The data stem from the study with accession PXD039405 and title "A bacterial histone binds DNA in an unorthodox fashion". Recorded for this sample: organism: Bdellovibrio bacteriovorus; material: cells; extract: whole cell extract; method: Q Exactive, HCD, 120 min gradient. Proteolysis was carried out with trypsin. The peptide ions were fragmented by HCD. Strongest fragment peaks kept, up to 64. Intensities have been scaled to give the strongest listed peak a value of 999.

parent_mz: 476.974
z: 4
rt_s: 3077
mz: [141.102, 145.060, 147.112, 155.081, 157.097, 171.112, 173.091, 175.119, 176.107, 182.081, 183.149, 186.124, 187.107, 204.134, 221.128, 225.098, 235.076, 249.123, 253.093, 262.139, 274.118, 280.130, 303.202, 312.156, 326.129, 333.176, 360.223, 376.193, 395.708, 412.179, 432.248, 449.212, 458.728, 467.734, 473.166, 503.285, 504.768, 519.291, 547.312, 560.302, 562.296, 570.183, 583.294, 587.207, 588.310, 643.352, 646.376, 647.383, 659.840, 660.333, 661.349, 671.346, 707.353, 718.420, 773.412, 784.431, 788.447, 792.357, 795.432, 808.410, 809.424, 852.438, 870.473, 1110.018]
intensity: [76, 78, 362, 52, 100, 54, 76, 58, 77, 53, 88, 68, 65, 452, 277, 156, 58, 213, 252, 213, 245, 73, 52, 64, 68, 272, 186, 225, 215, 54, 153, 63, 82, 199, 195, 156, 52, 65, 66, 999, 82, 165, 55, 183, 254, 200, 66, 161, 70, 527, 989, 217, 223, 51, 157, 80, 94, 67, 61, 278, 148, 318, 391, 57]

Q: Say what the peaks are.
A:
mz,ion
147.112,y1
186.124,y2-H2O
187.107,y2-NH3
204.134,y2
303.202,y3
312.156,int. PVD
326.129,b3
360.223,y4
449.212,int. PVDH
473.166,b4
570.183,b5-NH3
587.207,b5
659.840,y14++
660.333,y8
773.412,y9
870.473,y10

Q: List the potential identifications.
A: GMHM[Oxidation]NPVDHPLGGGEGVGK
ID confidence: 0.90
Alternatives: GM[Oxidation]HMNPVDHPLGGGEGVGK, 0.10
The fragments leave the site open.